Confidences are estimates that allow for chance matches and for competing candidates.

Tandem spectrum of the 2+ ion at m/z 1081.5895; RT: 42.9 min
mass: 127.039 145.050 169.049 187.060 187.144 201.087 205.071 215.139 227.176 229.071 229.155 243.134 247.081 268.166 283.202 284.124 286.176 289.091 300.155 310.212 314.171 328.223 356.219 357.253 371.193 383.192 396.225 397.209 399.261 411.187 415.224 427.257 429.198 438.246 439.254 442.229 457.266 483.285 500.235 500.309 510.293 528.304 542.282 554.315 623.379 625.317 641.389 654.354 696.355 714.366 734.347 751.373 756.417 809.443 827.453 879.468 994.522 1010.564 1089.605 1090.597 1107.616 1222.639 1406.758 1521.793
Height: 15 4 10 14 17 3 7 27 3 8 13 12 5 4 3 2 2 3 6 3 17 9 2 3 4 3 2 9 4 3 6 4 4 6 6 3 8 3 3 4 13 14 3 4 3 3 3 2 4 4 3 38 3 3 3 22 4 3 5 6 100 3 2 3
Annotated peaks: y2 +PL (229.155); y3 +K (357.253); y9 (1010.564); y10 +P (1107.616); y10(2+) (554.315); y11 +D (1222.639); y13 +AI (1406.758); y14 +D (1521.793); b2 +TL (215.139); b3 +L (328.223); b4 +E (457.266); b5 +A (528.304); b6 +I (641.389); b7 +D (756.417); b8 +A (827.453); y10-H2O (1089.605); y10-NH3 (1090.597); b3-H2O (310.212); b4-H2O (439.254); b5-H2O (510.293); b6-H2O (623.379); b8-H2O (809.443); a2 (187.144); a5 (500.309); internal EA (201.087); internal LL (227.176); internal LE (243.134); internal AID (300.155); internal LEA (314.171); internal LLE (356.219); internal AIDA (371.193); internal AIDP (397.209); internal LLEA (427.257); internal EAID (429.198); internal PPSR (438.246); internal PTDK (442.229)
Candidate sequences:
  TLLEAIDAIDPPSRPTDKPL - almost certain
PTMs: none
Chemical formula: C96H160N24O32
Calculated monoisotopic mass: 2161.1630 Da
Precursor mass error: +0.6 ppm
Share of listed intensity explained: 64%
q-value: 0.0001
Observed mass: 2161.164 Da
Order not fixed by the main ion series: T1-L2, P12-D17, P19-L20

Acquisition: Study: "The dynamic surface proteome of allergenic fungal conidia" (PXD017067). Recorded for this sample: organism: Alternaria alternata; material: resting conidia. The proteins underwent trypsin digestion. Tandem mass spectra were obtained on Q Exactive.